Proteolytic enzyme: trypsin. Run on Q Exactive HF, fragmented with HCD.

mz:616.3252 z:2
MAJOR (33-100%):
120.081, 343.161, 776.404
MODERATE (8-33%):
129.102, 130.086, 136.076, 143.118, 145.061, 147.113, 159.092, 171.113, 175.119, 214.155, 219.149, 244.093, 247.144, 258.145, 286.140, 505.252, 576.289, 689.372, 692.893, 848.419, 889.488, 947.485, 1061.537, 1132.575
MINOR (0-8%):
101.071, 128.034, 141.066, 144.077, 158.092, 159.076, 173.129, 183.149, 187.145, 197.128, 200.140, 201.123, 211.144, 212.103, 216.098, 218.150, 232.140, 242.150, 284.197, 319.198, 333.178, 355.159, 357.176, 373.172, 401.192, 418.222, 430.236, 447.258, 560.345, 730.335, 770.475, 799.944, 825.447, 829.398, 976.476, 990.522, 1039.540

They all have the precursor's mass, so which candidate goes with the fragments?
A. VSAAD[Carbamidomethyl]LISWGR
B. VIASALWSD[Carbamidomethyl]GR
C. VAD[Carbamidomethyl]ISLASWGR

Answer: C

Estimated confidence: probable, 90%
Fragment annotation:
m/z 141.07: int AS-H2O
m/z 143.12: a2
m/z 158.09: y1-NH3
m/z 159.08: int AS
m/z 159.09: immonium W
m/z 171.11: b2
m/z 173.13: int IS-CO
m/z 175.12: y1
m/z 201.12: int IS
m/z 216.10: int AD[Carbamidomethyl]-CO
m/z 232.14: y2
m/z 244.09: int AD[Carbamidomethyl]
m/z 258.15: int D[Carbamidomethyl]I-CO
m/z 286.14: int D[Carbamidomethyl]I
m/z 343.16: b3
m/z 355.16: int D[Carbamidomethyl]IS-H2O
m/z 357.18: int AD[Carbamidomethyl]I
m/z 373.17: int D[Carbamidomethyl]IS
m/z 401.19: y3-NH3
m/z 418.22: y3
m/z 505.25: y4
m/z 576.29: y5
m/z 689.37: y6
m/z 776.40: y7
m/z 889.49: y8
m/z 1061.54: y9
m/z 1132.58: y10